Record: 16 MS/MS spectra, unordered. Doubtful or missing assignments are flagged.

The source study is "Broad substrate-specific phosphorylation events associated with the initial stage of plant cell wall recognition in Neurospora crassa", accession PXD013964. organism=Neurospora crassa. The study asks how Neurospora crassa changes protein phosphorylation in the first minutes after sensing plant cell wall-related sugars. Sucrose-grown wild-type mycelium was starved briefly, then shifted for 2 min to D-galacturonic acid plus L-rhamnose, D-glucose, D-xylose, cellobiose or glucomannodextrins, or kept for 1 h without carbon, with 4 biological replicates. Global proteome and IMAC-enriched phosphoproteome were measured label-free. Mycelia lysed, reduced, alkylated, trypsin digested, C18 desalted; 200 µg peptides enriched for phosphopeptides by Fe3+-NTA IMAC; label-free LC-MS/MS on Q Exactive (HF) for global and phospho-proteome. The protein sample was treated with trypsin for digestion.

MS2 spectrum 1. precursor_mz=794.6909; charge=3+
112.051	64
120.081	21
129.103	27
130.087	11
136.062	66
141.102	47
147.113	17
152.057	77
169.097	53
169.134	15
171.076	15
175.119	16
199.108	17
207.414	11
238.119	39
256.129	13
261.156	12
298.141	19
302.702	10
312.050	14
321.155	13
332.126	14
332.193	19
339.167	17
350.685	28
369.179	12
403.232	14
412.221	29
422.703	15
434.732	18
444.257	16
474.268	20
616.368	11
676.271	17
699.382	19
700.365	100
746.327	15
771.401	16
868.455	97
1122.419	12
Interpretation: KAET[Phospho]PS[Phospho]PVSTPASTPAPEAAAGGK (35%) or KAET[Phospho]PSPVST[Phospho]PASTPAPEAAAGGK (20%) or KAETPS[Phospho]PVST[Phospho]PASTPAPEAAAGGK (5%) or KAET[Phospho]PSPVS[Phospho]TPASTPAPEAAAGGK (5%)
The fragments leave the site open.
What each peak is (top candidate): 700.365 = y8 | 868.455 = y10 | 238.119 = int(PAS-H2O) | 412.221 = b4-H3PO4 | 350.685 = y8^2 | 129.103 = y1-H2O | 474.268 = y6 | 298.141 = int(APE) | 332.193 = y4 | 434.732 = y10^2 | 147.113 = y1 | 676.271 = b6-H3PO4 | 771.401 = y9 | 403.232 = y5 | 256.129 = int(PAS) | 369.179 = int(APEA) | 261.156 = y3 | 130.087 = y1-NH3

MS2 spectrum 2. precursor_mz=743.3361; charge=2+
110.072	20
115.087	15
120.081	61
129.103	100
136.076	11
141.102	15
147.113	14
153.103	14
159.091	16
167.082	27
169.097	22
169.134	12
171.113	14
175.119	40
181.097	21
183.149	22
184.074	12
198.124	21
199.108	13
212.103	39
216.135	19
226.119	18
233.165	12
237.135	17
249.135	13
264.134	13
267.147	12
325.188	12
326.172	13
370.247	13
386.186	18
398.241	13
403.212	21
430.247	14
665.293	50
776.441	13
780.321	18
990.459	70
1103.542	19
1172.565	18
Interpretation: KSS[Phospho]LPIDMMPMR (98%)
Modifications: phosphorylation on S3
Error: -1.0 ppm
What each peak is: 990.459 = y8 | 665.293 = y5 | 175.119 = y1 | 198.124 = b2-H2O | 403.212 = y3 | 1103.542 = y9 | 216.135 = b2 | 1172.565 = y10-H3PO4 | 386.186 = y3-NH3 | 780.321 = y6 | 326.172 = int(PID) | 199.108 = b2-NH3 | 398.241 = b4-H3PO4

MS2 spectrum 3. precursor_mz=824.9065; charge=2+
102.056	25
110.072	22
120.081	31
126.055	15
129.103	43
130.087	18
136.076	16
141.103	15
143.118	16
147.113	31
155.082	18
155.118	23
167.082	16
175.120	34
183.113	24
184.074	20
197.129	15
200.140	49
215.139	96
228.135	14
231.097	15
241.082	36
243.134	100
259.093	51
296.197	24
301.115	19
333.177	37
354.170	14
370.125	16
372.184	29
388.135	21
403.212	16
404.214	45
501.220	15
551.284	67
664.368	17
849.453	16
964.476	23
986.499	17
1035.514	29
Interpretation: IEEELADNAIFAGEK (99%)
Modifications: none
Error: -0.4 ppm
What each peak is: 243.134 = b2 | 215.139 = a2 | 551.284 = y5 | 259.093 = int(EE) | 404.214 = y4 | 129.103 = y1-H2O | 333.177 = y3 | 241.082 = int(EE-H2O) | 147.113 = y1 | 120.081 = immonium F | 1035.514 = y10 | 102.056 = immonium E | 964.476 = y9 | 388.135 = int(EEE) | 301.115 = int(ADN) | 130.087 = y1-NH3 | 664.368 = y6 | 370.125 = int(EEE-H2O) | 849.453 = y8 | 501.220 = b4 | 231.097 = int(EE-CO) | 354.170 = b3-H2O

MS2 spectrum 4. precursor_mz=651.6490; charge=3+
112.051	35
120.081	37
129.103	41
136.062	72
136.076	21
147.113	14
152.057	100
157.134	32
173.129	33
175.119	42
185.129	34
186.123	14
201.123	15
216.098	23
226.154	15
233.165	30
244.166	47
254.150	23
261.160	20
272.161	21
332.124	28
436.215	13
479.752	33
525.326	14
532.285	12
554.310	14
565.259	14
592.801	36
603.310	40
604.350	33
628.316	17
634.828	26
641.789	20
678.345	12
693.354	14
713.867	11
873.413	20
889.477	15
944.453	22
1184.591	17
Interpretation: LASLSQAPES[Phospho]PVKESSSR (99%)
Modifications: phosphorylation on S10
Error: -0.0 ppm
What each peak is: 244.166 = a3 | 175.119 = y1 | 592.801 = y11-H3PO4^2 | 185.129 = b2 | 479.752 = y9-H3PO4^2 | 157.134 = a2 | 254.150 = b3-H2O | 272.161 = b3 | 641.789 = y11^2 | 628.316 = y12-H3PO4^2 | 1184.591 = y11-H3PO4 | 889.477 = y8 | 693.354 = y6 | 565.259 = y5 | 436.215 = y4

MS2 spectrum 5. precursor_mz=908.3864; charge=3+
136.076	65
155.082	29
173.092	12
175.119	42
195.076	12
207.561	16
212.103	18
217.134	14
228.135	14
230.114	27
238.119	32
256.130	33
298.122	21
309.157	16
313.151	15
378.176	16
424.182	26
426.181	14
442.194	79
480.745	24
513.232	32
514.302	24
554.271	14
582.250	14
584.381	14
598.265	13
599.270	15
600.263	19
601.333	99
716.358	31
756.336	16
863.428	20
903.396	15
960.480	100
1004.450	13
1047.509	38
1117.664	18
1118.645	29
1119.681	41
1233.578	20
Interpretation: TQTEATSDS[Phospho]YPGTADASPFDSPLER (40%) or TQT[Phospho]EATSDSYPGTADASPFDSPLER (15%) or TQTEATS[Phospho]DSYPGTADASPFDSPLER (15%) or TQTEATSDSYPGT[Phospho]ADASPFDSPLER (10%)
The fragments leave the site open.
What each peak is (top candidate): 960.480 = y8 | 601.333 = y5 | 442.194 = b4-H2O | 136.076 = immonium Y | 175.119 = y1 | 1047.509 = y9 | 256.130 = int(PGT) | 238.119 = int(PGT-H2O) | 513.232 = b5-H2O | 716.358 = y6 | 155.082 = int(PG) | 230.114 = b2 | 480.745 = y8^2 | 514.302 = y4 | 863.428 = y7 | 1233.578 = y11 | 212.103 = b2-H2O | 313.151 = b3-H2O | 173.092 = int(AT)

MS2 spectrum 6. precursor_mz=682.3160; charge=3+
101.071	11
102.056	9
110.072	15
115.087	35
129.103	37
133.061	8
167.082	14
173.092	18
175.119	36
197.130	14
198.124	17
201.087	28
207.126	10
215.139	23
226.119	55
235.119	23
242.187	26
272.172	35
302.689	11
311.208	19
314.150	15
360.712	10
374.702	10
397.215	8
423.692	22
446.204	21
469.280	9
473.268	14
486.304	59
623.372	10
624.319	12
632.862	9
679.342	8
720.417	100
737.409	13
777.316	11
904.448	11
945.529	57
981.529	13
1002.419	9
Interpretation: KIS[Phospho]PSDS[Phospho]PQPQPHPTLR (75%) or KIS[Phospho]PS[Phospho]DSPQPQPHPTLR (20%)
The fragments leave the site open.
What each peak is (top candidate): 720.417 = y6 | 486.304 = y4 | 945.529 = y8 | 226.119 = int(PQ) | 175.119 = y1 | 242.187 = b2 | 215.139 = int(TL) | 235.119 = int(PH) | 311.208 = b3-H3PO4 | 198.124 = int(PQ-CO) | 110.072 = immonium H | 473.268 = y8^2 | 197.130 = int(TL-H2O) | 777.316 = b7-H3PO4 | 101.071 = immonium Q | 360.712 = y6^2 | 207.126 = int(PH-CO) | 469.280 = y4-NH3

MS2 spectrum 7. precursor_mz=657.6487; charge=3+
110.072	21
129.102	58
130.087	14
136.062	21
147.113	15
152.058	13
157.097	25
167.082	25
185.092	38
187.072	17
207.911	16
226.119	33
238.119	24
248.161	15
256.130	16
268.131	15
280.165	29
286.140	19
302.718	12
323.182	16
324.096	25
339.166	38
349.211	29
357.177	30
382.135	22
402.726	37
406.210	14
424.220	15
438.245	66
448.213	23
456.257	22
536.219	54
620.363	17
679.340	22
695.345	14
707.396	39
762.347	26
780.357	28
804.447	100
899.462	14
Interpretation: GVS[Phospho]PTPSATSTTPSATVTTK (80%) or GVSPT[Phospho]PSATSTTPSATVTTK (5%)
The fragments leave the site open.
What each peak is (top candidate): 804.447 = y8 | 129.102 = a2 | 707.396 = y7 | 185.092 = int(PS) | 402.726 = y8^2 | 226.119 = b3-H3PO4 | 357.177 = int(TPSA) | 349.211 = y3 | 167.082 = int(PS-H2O) | 157.097 = b2 | 324.096 = b3 | 238.119 = int(PSA-H2O) | 679.340 = b8-H3PO4 | 286.140 = int(TPS) | 620.363 = y6 | 256.130 = int(PSA) | 147.113 = y1 | 248.161 = y2 | 268.131 = int(TPS-H2O) | 424.220 = b5-H3PO4 | 130.087 = y1-NH3

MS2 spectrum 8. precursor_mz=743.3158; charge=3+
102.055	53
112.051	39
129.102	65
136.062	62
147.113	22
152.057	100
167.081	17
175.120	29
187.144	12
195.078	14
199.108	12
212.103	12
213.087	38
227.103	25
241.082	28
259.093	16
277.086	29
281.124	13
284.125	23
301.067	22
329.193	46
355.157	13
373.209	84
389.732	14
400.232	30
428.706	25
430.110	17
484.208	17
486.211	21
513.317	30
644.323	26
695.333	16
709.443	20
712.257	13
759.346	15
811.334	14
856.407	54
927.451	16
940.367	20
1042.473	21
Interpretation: KATS[Phospho]EDVEM[Oxidation]VDAPDAAEPEK (65%) or KAT[Phospho]SEDVEM[Oxidation]VDAPDAAEPEK (35%)
The fragments leave the site open.
What each peak is (top candidate): 373.209 = y3 | 129.102 = y1-H2O | 856.407 = y8 | 102.055 = immonium E | 644.323 = y6 | 428.706 = y8^2 | 284.125 = int(DAP) | 147.113 = y1 | 1042.473 = y10 | 940.367 = b8 | 484.208 = int(PDAAE) | 927.451 = y9 | 759.346 = y7 | 811.334 = b7 | 712.257 = b6

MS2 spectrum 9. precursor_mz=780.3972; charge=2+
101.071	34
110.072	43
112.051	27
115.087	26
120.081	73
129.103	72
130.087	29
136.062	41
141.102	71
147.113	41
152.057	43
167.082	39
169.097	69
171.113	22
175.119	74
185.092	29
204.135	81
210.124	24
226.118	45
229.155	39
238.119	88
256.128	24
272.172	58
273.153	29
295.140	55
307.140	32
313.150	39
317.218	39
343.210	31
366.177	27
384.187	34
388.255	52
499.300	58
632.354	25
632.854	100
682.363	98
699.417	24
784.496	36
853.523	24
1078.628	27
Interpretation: APSQPQS[Phospho]PSLVALGK (99%)
Modifications: phosphorylation on S7
Error: +2.7 ppm
What each peak is: 238.119 = b3-H2O | 204.135 = y2 | 129.103 = y1-H2O | 141.102 = a2 | 169.097 = b2 | 295.140 = int(PSQ-H2O) | 388.255 = y4 | 147.113 = y1 | 317.218 = y3 | 313.150 = int(PSQ) | 784.496 = y8 | 101.071 = immonium Q | 384.187 = b4 | 130.087 = y1-NH3 | 1078.628 = y11-H3PO4 | 366.177 = b4-H2O | 256.128 = b3 | 853.523 = y9-H3PO4

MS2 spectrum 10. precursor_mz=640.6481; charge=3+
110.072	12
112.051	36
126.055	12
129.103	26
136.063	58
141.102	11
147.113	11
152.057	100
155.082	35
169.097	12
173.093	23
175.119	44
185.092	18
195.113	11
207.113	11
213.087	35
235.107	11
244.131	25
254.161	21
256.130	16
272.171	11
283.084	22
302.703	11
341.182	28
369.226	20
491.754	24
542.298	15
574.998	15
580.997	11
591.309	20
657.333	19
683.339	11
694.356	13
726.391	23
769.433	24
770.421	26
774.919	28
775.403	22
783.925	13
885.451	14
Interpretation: ATTPGLTGRES[Phospho]PQAVAGAR (80%) or ATTPGLT[Phospho]GRESPQAVAGAR (5%)
The fragments leave the site open.
What each peak is (top candidate): 175.119 = y1 | 155.082 = b2-H2O | 774.919 = y16-H3PO4^2 | 769.433 = y8 | 726.391 = y15-H3PO4^2 | 173.093 = b2 | 256.130 = b3-H2O

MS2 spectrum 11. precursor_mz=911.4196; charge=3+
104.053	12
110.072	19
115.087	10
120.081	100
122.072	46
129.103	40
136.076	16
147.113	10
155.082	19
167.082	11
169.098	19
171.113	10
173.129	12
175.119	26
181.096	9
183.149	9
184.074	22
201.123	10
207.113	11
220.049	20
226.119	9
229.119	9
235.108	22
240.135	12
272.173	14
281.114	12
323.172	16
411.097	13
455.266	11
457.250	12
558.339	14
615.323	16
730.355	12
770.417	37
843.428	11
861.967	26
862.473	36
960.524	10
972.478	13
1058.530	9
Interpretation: SFVPFSDSGSDTAAVS[Phospho]VIDPDGNIVR (45%)
What each peak is: 120.081 = immonium F | 770.417 = y7 | 175.119 = y1 | 235.108 = b2 | 558.339 = y5 | 207.113 = a2

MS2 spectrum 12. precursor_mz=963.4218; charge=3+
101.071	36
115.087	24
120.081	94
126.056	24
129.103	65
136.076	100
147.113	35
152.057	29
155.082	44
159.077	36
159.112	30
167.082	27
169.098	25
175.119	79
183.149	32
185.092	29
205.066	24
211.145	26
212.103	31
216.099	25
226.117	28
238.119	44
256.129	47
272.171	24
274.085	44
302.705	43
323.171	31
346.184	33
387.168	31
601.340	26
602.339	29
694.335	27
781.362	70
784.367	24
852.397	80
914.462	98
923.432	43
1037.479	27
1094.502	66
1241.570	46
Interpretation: M[Oxidation]GS[Phospho]ITAFGATSNSPGTAFGNAASNSFGGGR (35%) or M[Oxidation]GSITAFGATSNS[Phospho]PGTAFGNAASNSFGGGR (25%) or M[Oxidation]GSIT[Phospho]AFGATSNSPGTAFGNAASNSFGGGR (15%) or M[Oxidation]GSITAFGATS[Phospho]NSPGTAFGNAASNSFGGGR (10%)
The fragments leave the site open.
What each peak is (top candidate): 120.081 = immonium F | 852.397 = y9 | 175.119 = y1 | 781.362 = y8 | 1094.502 = y12 | 256.129 = int(PGT) | 1241.570 = y13 | 238.119 = int(PGT-H2O) | 155.082 = int(PG) | 274.085 = b3-H3PO4 | 923.432 = y10 | 159.077 = int(GT) | 346.184 = y4 | 387.168 = b4-H3PO4 | 185.092 = int(SP) | 1037.479 = y11 | 694.335 = y7 | 167.082 = int(SP-H2O) | 784.367 = y17^2 | 205.066 = b2

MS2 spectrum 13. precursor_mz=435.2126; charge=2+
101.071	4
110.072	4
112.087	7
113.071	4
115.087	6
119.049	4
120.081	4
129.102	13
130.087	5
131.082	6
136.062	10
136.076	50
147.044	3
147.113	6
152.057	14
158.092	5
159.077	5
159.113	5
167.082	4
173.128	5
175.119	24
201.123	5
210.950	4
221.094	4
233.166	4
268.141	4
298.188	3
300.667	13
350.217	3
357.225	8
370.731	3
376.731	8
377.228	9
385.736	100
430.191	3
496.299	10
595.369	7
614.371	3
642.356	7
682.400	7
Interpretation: YGLNQM[Oxidation]K (90%)
Modifications: oxidation on M6
Error: -0.7 ppm
What each peak is: 136.076 = immonium Y | 129.102 = y1-H2O | 642.356 = y6-CH4SO | 147.113 = y1 | 130.087 = y1-NH3 | 221.094 = b2 | 101.071 = immonium Q

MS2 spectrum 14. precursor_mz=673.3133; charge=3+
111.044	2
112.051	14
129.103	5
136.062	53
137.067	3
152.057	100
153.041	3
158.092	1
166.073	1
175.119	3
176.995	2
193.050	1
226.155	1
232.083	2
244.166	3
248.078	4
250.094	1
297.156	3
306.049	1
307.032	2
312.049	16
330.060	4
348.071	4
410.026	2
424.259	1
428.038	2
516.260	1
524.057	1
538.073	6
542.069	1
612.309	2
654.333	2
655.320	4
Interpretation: KSDVSEAAT[Phospho]PSSKKPT[Phospho]PK (10%) or KSDVSEAATPSS[Phospho]KKPT[Phospho]PK (10%) or KSDVSEAATPS[Phospho]SKKPT[Phospho]PK (5%) or KS[Phospho]DVSEAATPSSKKPT[Phospho]PK (5%)
The fragments leave the site open.
What each peak is (top candidate): 129.103 = y1-H2O | 244.166 = y2 | 226.155 = y2-H2O | 424.259 = y4-H3PO4 | 516.260 = y9-H2O^2

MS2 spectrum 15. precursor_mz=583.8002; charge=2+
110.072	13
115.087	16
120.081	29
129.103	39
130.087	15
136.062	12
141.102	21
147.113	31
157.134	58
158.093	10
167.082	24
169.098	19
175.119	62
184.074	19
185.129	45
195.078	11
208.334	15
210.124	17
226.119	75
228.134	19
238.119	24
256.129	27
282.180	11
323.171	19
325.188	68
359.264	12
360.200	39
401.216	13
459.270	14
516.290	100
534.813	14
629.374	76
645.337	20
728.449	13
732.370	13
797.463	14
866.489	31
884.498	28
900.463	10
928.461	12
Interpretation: LASS[Phospho]VLGVGQR (90%) or LAS[Phospho]SVLGVGQR (5%)
The fragments leave the site open.
Modifications: phosphorylation on S4
Error: +0.2 ppm
What each peak is (top candidate): 516.290 = y5 | 629.374 = y6 | 175.119 = y1 | 157.134 = a2 | 185.129 = b2 | 360.200 = y3 | 884.498 = y9-H3PO4 | 459.270 = y4 | 797.463 = y8-H3PO4 | 534.813 = prec-H3PO4^2 | 728.449 = y7 | 158.093 = y1-NH3

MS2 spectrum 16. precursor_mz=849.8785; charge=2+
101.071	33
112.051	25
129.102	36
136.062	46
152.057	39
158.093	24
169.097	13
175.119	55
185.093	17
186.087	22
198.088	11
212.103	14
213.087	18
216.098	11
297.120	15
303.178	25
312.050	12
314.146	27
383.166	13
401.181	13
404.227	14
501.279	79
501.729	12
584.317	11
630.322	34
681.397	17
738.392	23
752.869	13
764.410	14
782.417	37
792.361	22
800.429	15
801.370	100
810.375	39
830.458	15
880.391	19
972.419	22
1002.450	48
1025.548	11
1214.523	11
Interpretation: NAQSMSSLPTT[Phospho]PTQR (70%) or NAQSMSS[Phospho]LPTTPTQR (15%) or NAQSMS[Phospho]SLPTTPTQR (10%)
The fragments leave the site open.
What each peak is (top candidate): 501.279 = y4 | 175.119 = y1 | 782.417 = y7-H3PO4 | 101.071 = immonium Q | 314.146 = b3 | 303.178 = y2 | 158.093 = a2 | 186.087 = b2 | 880.391 = y7 | 297.120 = b3-NH3 | 404.227 = y3 | 383.166 = b4-H2O | 401.181 = b4 | 584.317 = y5-H3PO4 | 198.088 = int(QS-H2O) | 216.098 = int(QS)